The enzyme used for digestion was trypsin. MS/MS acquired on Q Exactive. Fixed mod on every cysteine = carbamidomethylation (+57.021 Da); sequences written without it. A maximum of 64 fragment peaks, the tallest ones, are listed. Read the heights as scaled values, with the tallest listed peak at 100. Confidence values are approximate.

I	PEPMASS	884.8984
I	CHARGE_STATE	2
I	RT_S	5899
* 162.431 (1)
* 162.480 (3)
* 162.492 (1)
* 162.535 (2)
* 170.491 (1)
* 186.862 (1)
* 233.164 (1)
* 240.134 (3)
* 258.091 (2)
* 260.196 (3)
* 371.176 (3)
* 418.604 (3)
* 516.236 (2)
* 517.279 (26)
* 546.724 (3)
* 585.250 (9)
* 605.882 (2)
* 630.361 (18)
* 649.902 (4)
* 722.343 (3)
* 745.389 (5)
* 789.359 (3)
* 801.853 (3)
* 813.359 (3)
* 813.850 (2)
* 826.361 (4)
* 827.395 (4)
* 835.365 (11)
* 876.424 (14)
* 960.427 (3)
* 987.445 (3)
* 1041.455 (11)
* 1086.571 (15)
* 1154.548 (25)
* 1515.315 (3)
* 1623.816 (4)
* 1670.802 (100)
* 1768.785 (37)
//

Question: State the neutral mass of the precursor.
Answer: Neutral mass = 2 × (m/z − 1.00728) = 1767.782 Da.

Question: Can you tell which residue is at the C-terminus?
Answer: K, lysine.

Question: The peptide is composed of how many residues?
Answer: The peptide is 14 residues long.

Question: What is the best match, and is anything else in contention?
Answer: {"KEEES[Phospho]PIMDLPCLK": "high"}

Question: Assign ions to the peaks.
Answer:
b2-H2O	240.13
y2	260.20
int LPC	371.18
b4	516.24
y4	517.28
b5-H3PO4	585.25
y5	630.36
y6	745.39
y7	876.42
b9-H3PO4	1041.46
y9	1086.57
b10-H3PO4	1154.55
p	1768.79

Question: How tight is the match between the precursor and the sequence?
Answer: Theoretical m/z 884.8985; mass error -0.1 ppm.